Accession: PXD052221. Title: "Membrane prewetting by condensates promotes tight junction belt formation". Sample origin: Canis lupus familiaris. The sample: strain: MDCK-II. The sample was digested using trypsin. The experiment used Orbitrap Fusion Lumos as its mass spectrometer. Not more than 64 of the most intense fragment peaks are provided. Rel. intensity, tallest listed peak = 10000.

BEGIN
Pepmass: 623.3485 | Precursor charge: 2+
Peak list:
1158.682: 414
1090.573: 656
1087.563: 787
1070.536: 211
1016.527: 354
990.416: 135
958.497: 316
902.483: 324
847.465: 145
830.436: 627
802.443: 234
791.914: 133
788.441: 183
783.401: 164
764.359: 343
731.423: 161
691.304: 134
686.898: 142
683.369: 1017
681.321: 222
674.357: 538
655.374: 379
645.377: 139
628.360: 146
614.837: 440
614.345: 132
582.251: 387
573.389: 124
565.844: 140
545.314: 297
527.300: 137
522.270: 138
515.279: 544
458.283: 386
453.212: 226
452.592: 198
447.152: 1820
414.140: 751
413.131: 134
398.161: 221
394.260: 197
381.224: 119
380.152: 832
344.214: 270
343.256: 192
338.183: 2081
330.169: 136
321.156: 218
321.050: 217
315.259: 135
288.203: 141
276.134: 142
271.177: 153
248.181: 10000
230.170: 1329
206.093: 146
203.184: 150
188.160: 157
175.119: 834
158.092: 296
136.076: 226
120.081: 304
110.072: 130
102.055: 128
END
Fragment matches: y1 175.119, y2 288.203, y6 731.423, y7 788.441, y9 902.483, b1 344.214, b4 515.279, b6 683.369, b7 830.436, b8 958.497, y1-NH3 158.092, y2-NH3 271.177, a6 655.374, a7 802.443, precursor-H2O(2+) 614.345, precursor-NH3(2+) 614.837, Imm-F 120.081, tag ion 230.170
Peptide candidates:
#1 [+229.1629]-NGGGPAFQLR | 0.99
Modifications: a TMT 6/10/11-plex tag on the N-terminus; Formula: C52[13C]4H89N16[15N]O15; Precursor error: -0.3 ppm; Explained intensity: 24%; Bond coverage: 7 of 9; Observed mass: 1244.682 Da; Residues the ladder does not order: P5-A6